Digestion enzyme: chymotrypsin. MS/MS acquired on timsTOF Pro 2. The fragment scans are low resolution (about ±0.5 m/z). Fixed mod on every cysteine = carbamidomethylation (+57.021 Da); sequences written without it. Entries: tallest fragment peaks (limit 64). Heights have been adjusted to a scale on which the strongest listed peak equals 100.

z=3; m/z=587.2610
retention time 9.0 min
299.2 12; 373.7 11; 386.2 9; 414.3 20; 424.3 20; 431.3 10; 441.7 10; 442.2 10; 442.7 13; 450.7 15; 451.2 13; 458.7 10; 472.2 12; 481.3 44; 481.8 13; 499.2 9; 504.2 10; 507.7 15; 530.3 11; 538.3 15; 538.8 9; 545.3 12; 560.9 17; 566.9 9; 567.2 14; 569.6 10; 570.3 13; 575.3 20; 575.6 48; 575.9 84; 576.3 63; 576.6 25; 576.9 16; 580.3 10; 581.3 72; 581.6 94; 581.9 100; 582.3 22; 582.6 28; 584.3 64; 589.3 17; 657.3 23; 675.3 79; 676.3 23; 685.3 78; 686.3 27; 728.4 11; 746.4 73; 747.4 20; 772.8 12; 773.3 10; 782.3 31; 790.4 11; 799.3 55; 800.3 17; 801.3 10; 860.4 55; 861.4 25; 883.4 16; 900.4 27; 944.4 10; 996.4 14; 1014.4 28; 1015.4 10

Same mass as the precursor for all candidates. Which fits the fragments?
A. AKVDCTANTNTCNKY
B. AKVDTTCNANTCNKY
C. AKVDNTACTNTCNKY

Candidate A: AKVDCTANTNTCNKY.

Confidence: 0.99
Annotation: b3 299.2, b7++ 373.7, b4 414.3, y3 424.3, y7++ 450.7, b9++ 481.3, y8++ 507.7, b10++ 538.3, y4-NH3 567.2, precursor-H2O+++ 581.6, y4 584.3, b6-H2O 657.3, b6 675.3, b6 iso1 676.3, y5 685.3, y5 iso1 686.3, b7-H2O 728.4, b7 746.4, b7 iso1 747.4, y6-NH3 782.3, y6 799.3, y6 iso1 800.3, b8 860.4, b8 iso1 861.4, y7 900.4, y8 1014.4, y8 iso1 1015.4